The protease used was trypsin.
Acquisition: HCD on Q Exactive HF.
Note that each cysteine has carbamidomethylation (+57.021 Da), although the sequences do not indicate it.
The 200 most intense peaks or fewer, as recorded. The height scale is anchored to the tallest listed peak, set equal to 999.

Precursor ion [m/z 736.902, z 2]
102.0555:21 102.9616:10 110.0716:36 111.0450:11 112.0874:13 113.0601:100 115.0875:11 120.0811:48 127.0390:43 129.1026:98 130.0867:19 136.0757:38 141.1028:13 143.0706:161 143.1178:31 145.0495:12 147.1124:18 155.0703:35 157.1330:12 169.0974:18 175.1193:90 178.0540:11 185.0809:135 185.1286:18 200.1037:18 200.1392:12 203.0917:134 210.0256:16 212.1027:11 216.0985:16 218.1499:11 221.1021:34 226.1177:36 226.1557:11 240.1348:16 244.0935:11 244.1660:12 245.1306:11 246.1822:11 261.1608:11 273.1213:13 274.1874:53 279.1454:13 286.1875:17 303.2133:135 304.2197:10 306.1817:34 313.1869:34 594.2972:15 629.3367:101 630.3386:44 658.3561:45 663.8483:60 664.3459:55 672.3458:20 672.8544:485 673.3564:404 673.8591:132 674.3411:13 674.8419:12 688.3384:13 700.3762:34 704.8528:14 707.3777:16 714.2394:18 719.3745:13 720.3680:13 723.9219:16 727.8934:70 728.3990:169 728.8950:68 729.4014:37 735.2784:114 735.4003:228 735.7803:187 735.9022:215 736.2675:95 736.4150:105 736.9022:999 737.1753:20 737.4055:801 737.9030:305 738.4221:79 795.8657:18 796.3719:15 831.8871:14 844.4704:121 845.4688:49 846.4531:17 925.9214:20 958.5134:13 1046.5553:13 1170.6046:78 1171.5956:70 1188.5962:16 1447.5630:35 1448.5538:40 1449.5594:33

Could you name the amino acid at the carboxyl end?
Lysine, symbol K.

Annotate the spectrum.
- y1, 147.11
- y2, 303.21
- y5, 629.34
- b2, 185.13
- b3, 313.19
- b7, 844.47
- b8, 958.51
- b10, 1170.60
- b11²⁺, 663.85
- y1-H2O, 129.10
- y1-NH3, 130.09
- y2-NH3, 286.19
- a2, 157.13
- parent-H2O²⁺, 727.89
- parent-NH3²⁺, 728.40
- parent²⁺, 736.90
- imm(R-NH3), 112.09
- imm(F), 120.08
- y2 isotope, 304.22
- y5 isotope, 630.34
- b11²⁺ isotope, 664.35
- parent-NH3²⁺ isotope, 728.90
- parent-NH3²⁺ 2nd isotope, 729.40
- parent²⁺ isotope, 737.41
- parent²⁺ 2nd isotope, 737.90
- b7 isotope, 845.47

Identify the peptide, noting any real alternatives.
LAQFLRDNPDRK (0.99)

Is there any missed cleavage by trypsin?
2, after R6 and R11.

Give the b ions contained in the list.
b2, b3, b7, b8, b10 and b11.

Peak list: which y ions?
y1, y2 and y5.